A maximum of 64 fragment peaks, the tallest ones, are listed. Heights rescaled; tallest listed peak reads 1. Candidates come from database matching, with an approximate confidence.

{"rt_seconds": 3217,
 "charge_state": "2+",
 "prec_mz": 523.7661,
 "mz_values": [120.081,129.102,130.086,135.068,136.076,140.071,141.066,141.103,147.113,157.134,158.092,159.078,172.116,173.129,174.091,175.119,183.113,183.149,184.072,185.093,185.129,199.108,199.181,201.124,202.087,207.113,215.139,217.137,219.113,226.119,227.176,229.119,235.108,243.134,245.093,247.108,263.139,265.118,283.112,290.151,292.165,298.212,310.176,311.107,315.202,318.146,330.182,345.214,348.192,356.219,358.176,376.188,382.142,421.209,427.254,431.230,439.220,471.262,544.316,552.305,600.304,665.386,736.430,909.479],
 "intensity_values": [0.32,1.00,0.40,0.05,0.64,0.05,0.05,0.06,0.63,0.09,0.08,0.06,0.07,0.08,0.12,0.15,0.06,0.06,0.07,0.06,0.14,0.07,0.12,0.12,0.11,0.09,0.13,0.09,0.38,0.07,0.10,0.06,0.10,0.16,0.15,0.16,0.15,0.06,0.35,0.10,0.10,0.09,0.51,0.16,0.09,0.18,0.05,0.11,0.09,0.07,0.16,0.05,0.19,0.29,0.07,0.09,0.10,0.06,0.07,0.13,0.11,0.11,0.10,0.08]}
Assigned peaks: 147.113 [y1+ +K], 310.176 [y2+ +Y], 439.220 [y3+ +E], 552.305 [y4+ +I], 665.386 [y5+ +L], 736.430 [y6+ +A], 311.107 [b2+ +M[Oxidation]Y], 382.142 [b3+ +A], 129.102 [y1-H2O+], 130.086 [y1-NH3+], 292.165 [y2-H2O+], 421.209 [y3-H2O+], 247.108 [b2-CH4SO+], 318.146 [b3-CH4SO+], 431.230 [b4-CH4SO+], 544.316 [b5-CH4SO+], 283.112 [a2+], 298.212 [internal ALI], 348.192 [internal YAL], 356.219 [internal LIE], 427.254 [internal ALIE], 136.076 [imm. Y]
Peptide candidates:
1. M[Oxidation]YALIEYK	confident
Modifications: oxidation on M1
Molecular formula: C49H75N9O14S
Monoisotopic mass: 1045.5154 Da
Share of listed intensity explained: 56%
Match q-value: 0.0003
Protein: Large ribosomal subunit protein bL21 (rplU, Q73LW1)
Position in protein: 1-8
Species: Treponema denticola
Precursor neutral mass: 1045.518 Da
Order not shown by the fragments: M1-Y2

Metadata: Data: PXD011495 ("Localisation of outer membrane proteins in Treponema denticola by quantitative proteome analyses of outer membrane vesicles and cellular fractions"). Species of origin: Treponema denticola ATCC 35405. Recorded for this sample: strain: ATCC 35405. The sample was digested using trypsin. Setup: Q Exactive, HCD.